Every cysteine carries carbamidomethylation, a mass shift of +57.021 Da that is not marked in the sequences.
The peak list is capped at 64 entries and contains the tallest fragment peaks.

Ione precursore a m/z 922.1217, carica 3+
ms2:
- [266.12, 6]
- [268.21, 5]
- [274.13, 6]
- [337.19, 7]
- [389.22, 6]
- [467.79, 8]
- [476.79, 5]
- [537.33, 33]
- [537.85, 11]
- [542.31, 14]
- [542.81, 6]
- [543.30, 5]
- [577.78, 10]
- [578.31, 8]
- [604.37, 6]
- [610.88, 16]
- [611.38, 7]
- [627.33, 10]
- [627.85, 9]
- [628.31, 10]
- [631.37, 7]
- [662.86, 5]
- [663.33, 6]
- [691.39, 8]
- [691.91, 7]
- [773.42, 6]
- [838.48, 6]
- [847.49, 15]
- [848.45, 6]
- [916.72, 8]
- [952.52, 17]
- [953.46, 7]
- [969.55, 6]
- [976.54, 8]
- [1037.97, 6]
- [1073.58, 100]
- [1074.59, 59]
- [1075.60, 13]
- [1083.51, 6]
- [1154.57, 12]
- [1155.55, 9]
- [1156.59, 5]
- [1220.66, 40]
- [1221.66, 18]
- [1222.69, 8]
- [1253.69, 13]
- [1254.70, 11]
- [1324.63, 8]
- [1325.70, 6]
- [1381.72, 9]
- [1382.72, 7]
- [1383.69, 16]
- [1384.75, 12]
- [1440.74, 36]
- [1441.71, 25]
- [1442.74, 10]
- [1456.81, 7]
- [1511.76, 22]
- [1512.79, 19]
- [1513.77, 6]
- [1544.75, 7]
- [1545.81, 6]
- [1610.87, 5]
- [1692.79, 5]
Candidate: GHAAPGLFSNMAVAGYFPESELETLR [99%]
Modified residues: none
Formula: C124H186N32O38S
Monoisotopic mass: 2763.3327 Da
Precursor error: +3.8 ppm
Matched intensity: 79%
Backbone bonds with an ion: 16 of 25
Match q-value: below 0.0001
Residues the ladder does not order: G1-A3, P5-L7, F8-S9, S20-E21, L22-E23, T24-R26
Assigned peaks:
266.12,b3
337.19,b4
389.22,y3
476.79,b10++
537.33,y9++
542.31,b11++
577.78,b12++
604.37,b7
610.88,y10++
627.33,b13++
631.37,y5
662.86,b14++
691.39,b15++
838.48,b9
847.49,y7
848.45,y7 isotope
952.52,b10
953.46,b10 isotope
976.54,y8
1073.58,y9
1074.59,y9 isotope
1083.51,b11
1154.57,b12
1155.55,b12 isotope
1220.66,y10
1221.66,y10 isotope
1253.69,b13
1254.70,b13 isotope
1324.63,b14
1325.70,b14 isotope
1381.72,b15
1382.72,b15 isotope
1383.69,y11
1384.75,y11 isotope
1440.74,y12
1441.71,y12 isotope
1511.76,y13
1512.79,y13 isotope
1544.75,b16
1545.81,b16 isotope
1610.87,y14

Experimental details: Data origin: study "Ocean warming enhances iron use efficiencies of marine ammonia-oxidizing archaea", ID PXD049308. The sample analysed here came from Nitrosopumilus maritimus SCM1. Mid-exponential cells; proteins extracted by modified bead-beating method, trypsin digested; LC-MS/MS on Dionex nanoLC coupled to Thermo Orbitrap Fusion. Experimental condition: strain: SCM1; material: whole cells; medium: trace metal clean medium with 1 mM ammonia. The peptides result from digestion with trypsin. Tandem mass spectra were obtained on Orbitrap Fusion. Low-resolution MS/MS; allow 0.5 m/z on fragment masses.